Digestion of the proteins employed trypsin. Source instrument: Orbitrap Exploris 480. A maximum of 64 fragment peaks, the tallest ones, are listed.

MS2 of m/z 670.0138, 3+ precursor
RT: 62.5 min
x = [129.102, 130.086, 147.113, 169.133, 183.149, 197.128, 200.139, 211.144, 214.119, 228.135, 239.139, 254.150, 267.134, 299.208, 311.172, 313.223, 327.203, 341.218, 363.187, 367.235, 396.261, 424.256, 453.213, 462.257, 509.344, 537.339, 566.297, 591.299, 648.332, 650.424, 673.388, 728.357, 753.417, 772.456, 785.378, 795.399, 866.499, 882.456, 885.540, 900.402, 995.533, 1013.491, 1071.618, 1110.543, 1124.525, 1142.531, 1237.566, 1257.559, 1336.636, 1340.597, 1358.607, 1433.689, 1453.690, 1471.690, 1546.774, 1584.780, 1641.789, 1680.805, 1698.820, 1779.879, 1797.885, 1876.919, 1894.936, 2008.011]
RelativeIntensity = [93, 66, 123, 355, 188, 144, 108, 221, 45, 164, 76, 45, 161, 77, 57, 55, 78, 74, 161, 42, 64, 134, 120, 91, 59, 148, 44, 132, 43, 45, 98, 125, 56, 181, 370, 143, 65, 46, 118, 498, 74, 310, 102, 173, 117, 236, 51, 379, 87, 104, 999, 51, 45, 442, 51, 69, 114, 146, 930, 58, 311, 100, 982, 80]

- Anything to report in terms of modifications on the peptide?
  No, nothing to report.

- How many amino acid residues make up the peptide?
  Its length is 19 residues.

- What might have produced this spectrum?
  #1 LPVGGLITDELDGHEVSEK, probability 99%

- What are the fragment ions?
  147.113 y1, 363.187 y3, 462.257 y4, 591.299 y5, 728.357 y6, 785.378 y7, 900.402 y8, 1013.491 y9, 1142.531 y10, 1257.559 y11, 1358.607 y12, 1471.690 y13, 1584.780 y14, 1641.789 y15, 1698.820 y16, 1797.885 y17, 1894.936 y18, 211.144 b2, 367.235 b4, 424.256 b5, 537.339 b6, 650.424 b7, 866.499 b9, 995.533 b10, 1546.774 b15, 129.102 y1-H2O, 130.086 y1-NH3, 1124.525 y10-H2O, 1340.597 y12-H2O, 1453.690 y13-H2O, 1680.805 y16-H2O, 1779.879 y17-H2O, 1876.919 y18-H2O, 183.149 a2, 396.261 a5, 509.344 a6, 2008.011 prec, 169.133 int PV-CO, 197.128 int PV, 214.119 int VGG, 228.135 int GGL, 254.150 int PVG, 311.172 int PVGG, 327.203 int VGGL, 341.218 int GGLI, 453.213 int HEVS

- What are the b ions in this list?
  b2, b4, b5, b6, b7, b9, b10 and b15.